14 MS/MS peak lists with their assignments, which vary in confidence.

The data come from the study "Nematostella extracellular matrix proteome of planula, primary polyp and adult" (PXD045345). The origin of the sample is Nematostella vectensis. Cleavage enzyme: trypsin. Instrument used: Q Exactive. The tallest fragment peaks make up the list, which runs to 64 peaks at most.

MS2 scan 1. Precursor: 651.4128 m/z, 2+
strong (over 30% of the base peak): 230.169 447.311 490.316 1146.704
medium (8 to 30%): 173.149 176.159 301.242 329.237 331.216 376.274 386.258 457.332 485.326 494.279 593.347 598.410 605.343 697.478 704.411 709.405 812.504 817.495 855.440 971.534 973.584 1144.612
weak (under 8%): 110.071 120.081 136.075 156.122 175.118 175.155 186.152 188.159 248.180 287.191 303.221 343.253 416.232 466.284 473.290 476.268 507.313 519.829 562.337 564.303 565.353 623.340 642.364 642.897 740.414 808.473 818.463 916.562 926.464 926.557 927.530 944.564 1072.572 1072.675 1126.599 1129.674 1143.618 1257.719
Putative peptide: (tmt)-VGVLVDNK(tmt)
Confidence: secure, 99%
Peak annotations:
- cleaved tag, 230.169
- a_1, 301.242
- b_1, 329.237
- y_1, 376.274
- b_2, 386.258
- a_3, 457.332
- y_2-NH3, 473.290
- b_3, 485.326
- y_2, 490.316
- b_4, 598.410
- y_3, 605.343
- p-NH3++, 642.897
- b_5, 697.478
- y_4, 704.411
- b_6, 812.504
- y_5, 817.495
- y_6, 916.562
- y_7, 973.584

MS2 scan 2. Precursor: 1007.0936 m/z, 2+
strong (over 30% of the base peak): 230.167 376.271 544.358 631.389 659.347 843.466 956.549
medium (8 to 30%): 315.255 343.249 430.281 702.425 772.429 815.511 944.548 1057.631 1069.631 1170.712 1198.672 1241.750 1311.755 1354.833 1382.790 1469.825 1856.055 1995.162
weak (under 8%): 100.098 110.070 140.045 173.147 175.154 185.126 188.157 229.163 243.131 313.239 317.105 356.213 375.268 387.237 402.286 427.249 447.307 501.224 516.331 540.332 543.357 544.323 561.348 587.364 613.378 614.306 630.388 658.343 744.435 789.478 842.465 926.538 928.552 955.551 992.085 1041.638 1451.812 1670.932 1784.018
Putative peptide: (tmt)-LSNDIALIELASPAK(tmt)
Confidence: secure, 99%
Peak annotations:
- internal IA, 185.126
- cleaved tag, 230.167
- internal IE, 243.131
- a_1, 315.255
- internal SND, 317.105
- b_1, 343.249
- internal LIE, 356.213
- y_1, 376.271
- a_2, 402.286
- internal ALIE, 427.249
- b_2, 430.281
- y_2, 447.307
- a_3, 516.331
- b_3, 544.323
- y_3, 544.358
- y_4-H2O, 613.378
- y_4, 631.389
- b_4, 659.347
- y_5, 702.425
- a_5, 744.435
- b_5, 772.429
- y_6, 815.511
- b_6, 843.466
- y_7-H2O, 926.538
- a_7, 928.552
- y_7, 944.548
- b_7, 956.549
- a_8, 1041.638
- y_8, 1057.631
- b_8, 1069.631
- y_9, 1170.712
- b_9, 1198.672
- y_10, 1241.750
- b_10, 1311.755
- y_11, 1354.833
- b_11, 1382.790
- b_12-H2O, 1451.812
- b_12, 1469.825
- y_14, 1670.932

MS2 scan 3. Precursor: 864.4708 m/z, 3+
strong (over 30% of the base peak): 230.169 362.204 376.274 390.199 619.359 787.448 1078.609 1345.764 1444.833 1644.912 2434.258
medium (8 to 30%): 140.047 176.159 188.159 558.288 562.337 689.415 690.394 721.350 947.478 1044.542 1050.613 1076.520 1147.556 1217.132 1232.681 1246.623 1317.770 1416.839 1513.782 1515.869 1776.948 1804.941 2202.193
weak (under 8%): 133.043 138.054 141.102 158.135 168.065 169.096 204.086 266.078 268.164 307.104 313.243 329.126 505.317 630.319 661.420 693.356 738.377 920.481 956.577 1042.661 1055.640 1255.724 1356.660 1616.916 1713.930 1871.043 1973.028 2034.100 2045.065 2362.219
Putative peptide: (tmt)-C(cam)PAYK(tmt)PGLVAEC(cam)PAGGEK(tmt)
Confidence: secure, 99%
Peak annotations:
- immonium C(cam), 133.043
- internal PA-CO, 141.102
- internal PA, 169.096
- cleaved tag, 230.169
- internal PGL, 268.164
- internal C(cam)PA, 329.126
- a_1, 362.204
- y_1, 376.274
- b_1, 390.199
- y_2, 505.317
- b_3, 558.288
- y_3, 562.337
- y_4, 619.359
- internal PAYK(tmt), 689.415
- y_5, 690.394
- a_4, 693.356
- b_4, 721.350
- y_6, 787.448
- y_7, 947.478
- a_5, 1050.613
- y_8, 1076.520
- b_5, 1078.609
- y_9, 1147.556
- b_7, 1232.681
- y_10, 1246.623
- a_8, 1317.770
- b_8, 1345.764
- a_9, 1416.839
- b_9, 1444.833
- y_13, 1513.782
- b_10, 1515.869
- a_11, 1616.916
- b_11, 1644.912
- a_12, 1776.948
- b_12, 1804.941
- y_14, 1871.043
- b_14, 1973.028
- y_15, 2034.100
- y_17, 2202.193

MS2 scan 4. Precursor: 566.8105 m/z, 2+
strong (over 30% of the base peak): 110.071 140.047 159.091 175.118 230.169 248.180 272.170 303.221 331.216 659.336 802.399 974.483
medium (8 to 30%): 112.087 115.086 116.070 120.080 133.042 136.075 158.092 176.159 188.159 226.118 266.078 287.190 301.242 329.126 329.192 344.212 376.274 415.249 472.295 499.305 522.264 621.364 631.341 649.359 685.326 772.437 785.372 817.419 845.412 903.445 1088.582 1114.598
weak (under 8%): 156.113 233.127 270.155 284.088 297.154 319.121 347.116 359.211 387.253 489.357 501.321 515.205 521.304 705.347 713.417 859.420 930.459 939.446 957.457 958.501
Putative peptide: (tmt)-TPAC(cam)WLR
Confidence: secure, 98%
Peak annotations:
- immonium R-NH3, 112.087
- immonium C(cam), 133.042
- y_1-NH3, 158.092
- immonium W, 159.091
- y_1, 175.118
- cleaved tag, 230.169
- a_1, 303.221
- internal PAC(cam), 329.126
- b_1, 331.216
- b_3, 499.305
- internal PAC(cam)W, 515.205
- a_4, 631.341
- b_4, 659.336
- y_5, 705.347
- y_6-NH3, 785.372
- y_6, 802.399
- a_5, 817.419
- b_5, 845.412
- b_6, 958.501

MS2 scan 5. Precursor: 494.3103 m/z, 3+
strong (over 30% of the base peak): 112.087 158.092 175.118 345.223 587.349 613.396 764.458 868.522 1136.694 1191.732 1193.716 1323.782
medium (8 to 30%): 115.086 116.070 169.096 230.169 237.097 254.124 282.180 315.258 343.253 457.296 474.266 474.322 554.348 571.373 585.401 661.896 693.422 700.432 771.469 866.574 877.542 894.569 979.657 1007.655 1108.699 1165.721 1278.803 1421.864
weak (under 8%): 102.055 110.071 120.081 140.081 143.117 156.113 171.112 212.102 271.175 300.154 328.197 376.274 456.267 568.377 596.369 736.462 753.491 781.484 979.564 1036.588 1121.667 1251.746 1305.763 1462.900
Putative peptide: (tmt)-INRPAIIEGLR
Confidence: secure, 99%
Peak annotations:
- immonium E, 102.055
- immonium R-NH3, 112.087
- internal GL-CO, 143.117
- y_1-NH3, 158.092
- internal PA, 169.096
- internal GL, 171.112
- y_1, 175.118
- cleaved tag, 230.169
- y_2-NH3, 271.175
- internal PAI, 282.180
- internal IEG, 300.154
- a_1, 315.258
- y_3-NH3, 328.197
- b_1, 343.253
- y_3, 345.223
- b_2, 457.296
- y_4, 474.266
- a_3, 585.401
- y_5, 587.349
- b_3-NH3, 596.369
- b_3, 613.396
- b_4-NH3, 693.422
- y_6, 700.432
- a_5, 753.491
- b_5-NH3, 764.458
- y_7, 771.469
- b_5, 781.484
- a_6, 866.574
- y_8, 868.522
- b_6-NH3, 877.542
- b_6, 894.569
- a_7, 979.657
- b_7, 1007.655
- a_8, 1108.699
- b_8, 1136.694
- a_9, 1165.721
- b_9, 1193.716

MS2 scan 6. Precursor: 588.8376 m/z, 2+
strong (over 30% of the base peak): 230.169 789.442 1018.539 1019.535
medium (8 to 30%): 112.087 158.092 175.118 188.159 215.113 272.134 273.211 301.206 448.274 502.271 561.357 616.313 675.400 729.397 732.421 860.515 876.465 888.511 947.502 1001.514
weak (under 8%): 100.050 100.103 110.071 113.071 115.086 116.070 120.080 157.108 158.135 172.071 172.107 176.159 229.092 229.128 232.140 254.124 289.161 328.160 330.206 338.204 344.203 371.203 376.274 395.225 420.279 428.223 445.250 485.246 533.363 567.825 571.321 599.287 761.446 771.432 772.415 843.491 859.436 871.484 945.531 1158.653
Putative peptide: (tmt)-AFLNGGVGGR
Confidence: secure, 99%
Peak annotations:
- immonium R-NH3, 112.087
- immonium F, 120.080
- y_1-H2O, 157.108
- y_1-NH3, 158.092
- internal NG, 172.071
- y_1, 175.118
- y_2-NH3, 215.113
- internal NGG, 229.092
- cleaved tag, 230.169
- y_2, 232.140
- y_3-NH3, 272.134
- a_1, 273.211
- y_3, 289.161
- b_1, 301.206
- internal NGGV, 328.160
- y_4-NH3, 371.203
- a_2, 420.279
- y_5-NH3, 428.223
- y_5, 445.250
- b_2, 448.274
- y_6-NH3, 485.246
- y_6, 502.271
- a_3, 533.363
- b_3, 561.357
- y_7-NH3, 599.287
- y_7, 616.313
- b_4, 675.400
- y_8, 729.397
- b_5, 732.421
- a_6, 761.446
- b_6-H2O, 771.432
- b_6-NH3, 772.415
- b_6, 789.442
- y_9-NH3, 859.436
- a_7, 860.515
- b_7-NH3, 871.484
- y_9, 876.465
- b_7, 888.511
- b_8, 945.531

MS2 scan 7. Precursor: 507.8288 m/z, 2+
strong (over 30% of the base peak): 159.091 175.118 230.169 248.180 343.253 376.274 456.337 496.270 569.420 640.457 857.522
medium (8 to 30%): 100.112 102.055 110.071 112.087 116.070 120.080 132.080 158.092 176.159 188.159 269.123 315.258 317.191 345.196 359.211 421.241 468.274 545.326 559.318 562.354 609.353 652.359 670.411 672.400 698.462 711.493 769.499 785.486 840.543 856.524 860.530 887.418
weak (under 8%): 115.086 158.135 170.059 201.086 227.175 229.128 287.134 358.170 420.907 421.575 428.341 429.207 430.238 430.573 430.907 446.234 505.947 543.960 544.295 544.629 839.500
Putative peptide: (tmt)-LLLAAER
Confidence: uncertain, 50%
Competing matches: (tmt)-ILIAAER, uncertain, 50%
Peak annotations (top candidate):
- immonium E, 102.055
- immonium R-NH3, 112.087
- y_1-NH3, 158.092
- y_1, 175.118
- cleaved tag, 230.169
- y_2-NH3, 287.134
- a_1, 315.258
- b_1, 343.253
- y_3-NH3, 358.170
- a_2, 428.341
- y_4-NH3, 429.207
- y_4, 446.234
- b_2, 456.337
- y_5, 559.318
- b_3, 569.420
- b_4, 640.457
- y_6, 672.400
- b_5, 711.493
- b_6, 840.543

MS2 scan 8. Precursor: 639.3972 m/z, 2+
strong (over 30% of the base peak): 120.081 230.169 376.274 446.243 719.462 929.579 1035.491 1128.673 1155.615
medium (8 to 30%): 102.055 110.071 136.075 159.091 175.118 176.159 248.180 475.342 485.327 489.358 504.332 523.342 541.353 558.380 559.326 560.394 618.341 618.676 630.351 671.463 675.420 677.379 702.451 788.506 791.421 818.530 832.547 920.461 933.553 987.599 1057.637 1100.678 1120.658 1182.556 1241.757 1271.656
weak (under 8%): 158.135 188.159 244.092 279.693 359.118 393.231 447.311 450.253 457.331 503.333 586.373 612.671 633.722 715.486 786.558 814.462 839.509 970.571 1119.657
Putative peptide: (tmt)-TDIPVFK(tmt)
Confidence: probable, 85%
Peak annotations:
- immonium F, 120.081
- cleaved tag, 230.169
- y_1, 376.274
- b_2, 446.243
- y_2, 523.342
- b_3, 559.326
- y_4, 719.462
- y_5, 832.547

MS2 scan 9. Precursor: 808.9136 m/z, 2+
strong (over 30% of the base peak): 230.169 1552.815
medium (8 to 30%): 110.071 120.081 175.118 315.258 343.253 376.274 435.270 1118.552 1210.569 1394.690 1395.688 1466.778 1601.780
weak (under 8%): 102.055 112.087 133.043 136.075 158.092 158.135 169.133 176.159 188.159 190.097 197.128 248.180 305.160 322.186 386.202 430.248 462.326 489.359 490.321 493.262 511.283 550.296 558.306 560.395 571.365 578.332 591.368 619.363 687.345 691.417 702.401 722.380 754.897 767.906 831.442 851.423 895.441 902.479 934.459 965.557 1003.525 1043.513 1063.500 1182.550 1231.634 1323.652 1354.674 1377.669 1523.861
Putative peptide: (tmt)-LFEM(ox)EATDLFR
Confidence: secure, 99%
Peak annotations:
- immonium E, 102.055
- immonium R-NH3, 112.087
- immonium F, 120.081
- y_1-NH3, 158.092
- y_1, 175.118
- cleaved tag, 230.169
- y_2-NH3, 305.160
- a_1, 315.258
- y_2, 322.186
- b_1, 343.253
- y_3, 435.270
- a_2, 462.326
- b_2, 490.321
- y_4, 550.296
- a_3, 591.368
- b_3, 619.363
- b_4-CH4SO, 702.401
- y_6, 722.380
- b_5-CH4SO, 831.442
- y_7, 851.423
- b_5, 895.441
- b_6-CH4SO, 902.479
- y_8-CH4SO, 934.459
- b_7-CH4SO, 1003.525
- y_9-CH4SO, 1063.500
- b_8-CH4SO, 1118.552
- b_8, 1182.550
- y_10-CH4SO, 1210.569
- b_9-CH4SO, 1231.634

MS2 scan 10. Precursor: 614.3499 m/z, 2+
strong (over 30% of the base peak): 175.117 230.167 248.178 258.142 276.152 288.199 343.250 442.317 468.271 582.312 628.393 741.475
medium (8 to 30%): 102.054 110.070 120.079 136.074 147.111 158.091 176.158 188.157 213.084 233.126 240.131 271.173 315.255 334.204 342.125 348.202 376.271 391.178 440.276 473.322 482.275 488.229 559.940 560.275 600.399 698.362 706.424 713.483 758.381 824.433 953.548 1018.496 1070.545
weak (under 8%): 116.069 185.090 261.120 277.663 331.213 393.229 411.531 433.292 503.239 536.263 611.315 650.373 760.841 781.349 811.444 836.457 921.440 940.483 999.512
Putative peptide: (tmt)-YSFALELR
Confidence: probable, 90%
Peak annotations:
- immonium E, 102.054
- immonium F, 120.079
- immonium Y, 136.074
- y_1-NH3, 158.091
- y_1, 175.117
- cleaved tag, 230.167
- y_2-NH3, 271.173
- y_2, 288.199
- b_1, 393.229
- b_4, 698.362
- b_5, 811.444
- b_6, 940.483

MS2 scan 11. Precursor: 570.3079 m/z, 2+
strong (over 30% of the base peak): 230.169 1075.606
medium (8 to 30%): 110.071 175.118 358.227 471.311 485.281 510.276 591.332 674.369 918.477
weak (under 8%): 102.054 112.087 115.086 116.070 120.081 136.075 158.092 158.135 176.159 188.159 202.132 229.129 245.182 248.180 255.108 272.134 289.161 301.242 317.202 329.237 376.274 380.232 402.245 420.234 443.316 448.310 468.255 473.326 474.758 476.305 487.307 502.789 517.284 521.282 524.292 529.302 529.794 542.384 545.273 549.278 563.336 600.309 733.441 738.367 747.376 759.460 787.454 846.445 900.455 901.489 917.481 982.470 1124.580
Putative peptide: (tmt)-VFDM(ox)INR
Confidence: secure, 99%
Peak annotations:
- immonium R-NH3, 112.087
- immonium F, 120.081
- y_1-NH3, 158.092
- y_1, 175.118
- cleaved tag, 230.169
- y_2-NH3, 272.134
- y_2, 289.161
- a_1, 301.242
- b_1, 329.237
- y_3, 402.245
- a_2, 448.310
- b_2, 476.305
- y_4-CH4SO, 485.281
- y_4, 549.278
- a_3, 563.336
- b_3, 591.332
- y_5-CH4SO, 600.309
- b_4-CH4SO, 674.369
- b_4, 738.367
- y_6-CH4SO, 747.376
- b_5-CH4SO, 787.454
- b_6-CH4SO, 901.489

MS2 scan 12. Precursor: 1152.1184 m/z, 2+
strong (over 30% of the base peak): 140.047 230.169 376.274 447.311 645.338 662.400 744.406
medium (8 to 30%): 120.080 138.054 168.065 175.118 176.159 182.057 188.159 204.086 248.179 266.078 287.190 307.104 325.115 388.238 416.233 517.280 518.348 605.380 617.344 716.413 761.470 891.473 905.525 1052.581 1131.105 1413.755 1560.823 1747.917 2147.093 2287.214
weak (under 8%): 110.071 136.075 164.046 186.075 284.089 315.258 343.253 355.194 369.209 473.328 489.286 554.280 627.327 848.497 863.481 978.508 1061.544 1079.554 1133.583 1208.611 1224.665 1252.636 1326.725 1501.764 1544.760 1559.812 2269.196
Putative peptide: (tmt)-GETQVFSTATFGSVGSAAK(tmt)
Confidence: secure, 99%
Peak annotations:
- immonium F, 120.080
- cleaved tag, 230.169
- b_1, 287.190
- y_1, 376.274
- a_2, 388.238
- b_2, 416.233
- y_2, 447.311
- a_3, 489.286
- b_3, 517.280
- y_3, 518.348
- y_4, 605.380
- a_4, 617.344
- b_4-H2O, 627.327
- b_4, 645.338
- y_5, 662.400
- a_5, 716.413
- b_5, 744.406
- y_6, 761.470
- y_7, 848.497
- a_6, 863.481
- b_6, 891.473
- y_8, 905.525
- b_7, 978.508
- y_9, 1052.581
- b_8-H2O, 1061.544
- b_8, 1079.554
- y_11, 1224.665
- y_14, 1559.812

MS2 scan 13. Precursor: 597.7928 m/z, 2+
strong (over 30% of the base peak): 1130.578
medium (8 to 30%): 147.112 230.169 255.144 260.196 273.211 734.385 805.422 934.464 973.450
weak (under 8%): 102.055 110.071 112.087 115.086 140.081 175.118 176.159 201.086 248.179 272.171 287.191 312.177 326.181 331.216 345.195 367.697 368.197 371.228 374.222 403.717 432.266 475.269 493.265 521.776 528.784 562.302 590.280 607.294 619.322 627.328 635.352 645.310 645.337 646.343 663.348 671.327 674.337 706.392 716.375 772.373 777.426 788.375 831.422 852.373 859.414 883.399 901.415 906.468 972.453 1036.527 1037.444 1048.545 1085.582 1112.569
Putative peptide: (tmt)-ETM(ox)MNAPR
Confidence: probable, 85%
Competing matches: (tmt)-ETMM(ox)NAPR, outside chance, 5%
Peak annotations (top candidate):
- immonium E, 102.055
- immonium R-NH3, 112.087
- y_1, 175.118
- cleaved tag, 230.169
- y_2-NH3, 255.144
- y_2, 272.171
- y_3-NH3, 326.181
- a_1, 331.216
- a_2, 432.266
- b_3, 607.294
- y_6-CH4SO, 671.327
- b_4-CH4SO, 674.337
- y_7-CH4SO, 772.373
- b_5-CH4SO, 788.375
- b_5, 852.373
- b_6-CH4SO, 859.414

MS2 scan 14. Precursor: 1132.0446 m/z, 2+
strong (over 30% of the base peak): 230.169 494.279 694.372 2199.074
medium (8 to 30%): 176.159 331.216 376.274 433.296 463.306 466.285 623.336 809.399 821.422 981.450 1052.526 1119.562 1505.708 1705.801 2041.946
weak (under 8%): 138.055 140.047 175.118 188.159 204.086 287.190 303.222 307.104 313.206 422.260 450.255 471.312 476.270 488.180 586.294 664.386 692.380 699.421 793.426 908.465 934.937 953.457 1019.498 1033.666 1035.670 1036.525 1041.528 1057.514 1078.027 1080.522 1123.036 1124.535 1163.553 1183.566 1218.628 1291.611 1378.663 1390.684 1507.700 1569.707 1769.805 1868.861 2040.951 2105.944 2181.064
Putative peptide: (tmt)-TYPTEC(cam)VM(ox)QVDAC(cam)SK(tmt)
Confidence: secure, 99%
Peak annotations:
- cleaved tag, 230.169
- a_1, 303.222
- b_1, 331.216
- y_1, 376.274
- y_2, 463.306
- a_2, 466.285
- b_2-H2O, 476.270
- internal PTEC(cam), 488.180
- b_2, 494.279
- y_3, 623.336
- a_4, 664.386
- b_4, 692.380
- y_4, 694.372
- a_5, 793.426
- y_5, 809.399
- b_5, 821.422
- y_6, 908.465
- a_6, 953.457
- b_6, 981.450
- y_7-NH3, 1019.498
- y_7, 1036.525
- a_7, 1052.526
- b_7, 1080.522
- y_8-CH4SO, 1119.562
- p-H2O++, 1123.036
- b_8-CH4SO, 1163.553
- y_8, 1183.566
- y_9-CH4SO, 1218.628
- b_9-CH4SO, 1291.611
- y_10-CH4SO, 1378.663
- b_10-CH4SO, 1390.684
- b_11-CH4SO, 1505.708
- y_11-CH4SO, 1507.700
- b_11, 1569.707
- y_13-CH4SO, 1705.801
- y_13, 1769.805
- y_14-CH4SO, 1868.861